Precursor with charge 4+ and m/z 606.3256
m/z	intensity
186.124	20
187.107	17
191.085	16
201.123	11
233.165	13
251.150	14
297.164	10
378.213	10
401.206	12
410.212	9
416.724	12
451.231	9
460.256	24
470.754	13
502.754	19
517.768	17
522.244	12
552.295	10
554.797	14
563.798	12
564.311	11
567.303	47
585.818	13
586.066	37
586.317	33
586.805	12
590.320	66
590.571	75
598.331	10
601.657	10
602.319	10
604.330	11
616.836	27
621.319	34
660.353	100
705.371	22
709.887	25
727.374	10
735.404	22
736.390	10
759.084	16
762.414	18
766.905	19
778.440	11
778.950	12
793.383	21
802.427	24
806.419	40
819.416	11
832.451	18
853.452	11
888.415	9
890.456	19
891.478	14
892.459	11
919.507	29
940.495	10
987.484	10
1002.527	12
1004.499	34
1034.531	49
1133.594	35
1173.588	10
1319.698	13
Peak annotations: 705.371 y5; 806.419 y6; 919.507 y7; 460.256 y7(2+); 1034.531 y8; 517.768 y8(2+); 1133.594 y9; 567.303 y9(2+); 616.836 y10(2+); 1319.698 y11; 660.353 y11(2+); 709.887 y12(2+); 766.905 y13(2+); 802.427 y14(2+); 735.404 y19(3+); 759.084 y20(3+); 522.244 b4; 621.319 b5; 819.416 b7; 410.212 b7(2+); 890.456 b8; 1004.499 b9; 502.754 b9(2+); 401.206 b7-18(2+); 940.495 b9-64; 191.085 a2; 590.320 precursor-64(4+); 187.107 VS internal; 590.571 precursor-64(4+) iso1
Peptide call: M[Oxidation]AFRVPTANVSVVDLTC[Carbamidomethyl]RLEK
Confidence in the match: 0.99
PTMs: oxidation on M1 and carbamidomethylation on C17
Theoretical neutral mass: 2421.2508 Da
Share of listed intensity explained: 64%
Bond coverage: 14 of 20
Protein: Glyceraldehyde-3-phosphate dehydrogenase (GAPDH, P04406)
Species: Homo sapiens
Observed mass: 2421.273 Da
Stretches of unproven order: F3-R4, P6-T7, C17-K21

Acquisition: Sample organism: Homo sapiens. The sample: run type: fraction series; material: cell lysate tryptic digest; method: 2D SCX-RP UHPLC-MS/MS, long gradients; fraction: SCX 500 mM salt step. For these spectra the fragmentation method was HCD.